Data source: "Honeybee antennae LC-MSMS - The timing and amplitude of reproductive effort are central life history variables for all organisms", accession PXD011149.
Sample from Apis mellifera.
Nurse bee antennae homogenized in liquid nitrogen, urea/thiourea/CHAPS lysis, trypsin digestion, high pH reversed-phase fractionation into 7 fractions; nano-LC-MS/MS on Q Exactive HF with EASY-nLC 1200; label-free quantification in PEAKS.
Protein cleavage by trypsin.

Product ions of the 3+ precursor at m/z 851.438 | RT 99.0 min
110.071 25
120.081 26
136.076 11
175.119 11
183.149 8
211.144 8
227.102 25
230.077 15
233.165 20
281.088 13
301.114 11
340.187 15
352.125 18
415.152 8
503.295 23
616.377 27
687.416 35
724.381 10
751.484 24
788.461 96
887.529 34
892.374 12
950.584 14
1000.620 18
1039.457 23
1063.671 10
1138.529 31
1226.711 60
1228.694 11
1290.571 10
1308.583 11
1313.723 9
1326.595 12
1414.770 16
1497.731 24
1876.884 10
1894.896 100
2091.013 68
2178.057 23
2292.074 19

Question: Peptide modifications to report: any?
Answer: No reportable modification.

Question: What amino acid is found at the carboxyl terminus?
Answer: Arginine, R.

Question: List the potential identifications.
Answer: NDANPATHAFVTSPELVTALSLAGR - 0.90

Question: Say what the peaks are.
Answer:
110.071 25 imm(H)
120.081 26 imm(F)
136.076 11 ?
175.119 11 y1
183.149 8 ?
211.144 8 ?
227.102 25 internal PE
230.077 15 b2
233.165 20 ?
281.088 13 ?
301.114 11 b3
340.187 15 internal PEL
352.125 18 ?
415.152 8 b4
503.295 23 y5
616.377 27 y6
687.416 35 y7
724.381 10 ?
751.484 24 ?
788.461 96 y8
887.529 34 y9
892.374 12 b9
950.584 14 ?
1000.620 18 y10
1039.457 23 b10
1063.671 10 ?
1138.529 31 b11
1226.711 60 y12
1228.694 11 ?
1290.571 10 ?
1308.583 11 b13-H2O
1313.723 9 y13
1326.595 12 b13
1414.770 16 y14
1497.731 24 ?
1876.884 10 ?
1894.896 100 ?
2091.013 68 ?
2178.057 23 ?
2292.074 19 ?

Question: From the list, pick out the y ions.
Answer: y1, y5, y6, y7, y8, y9, y10, y12, y13 and y14.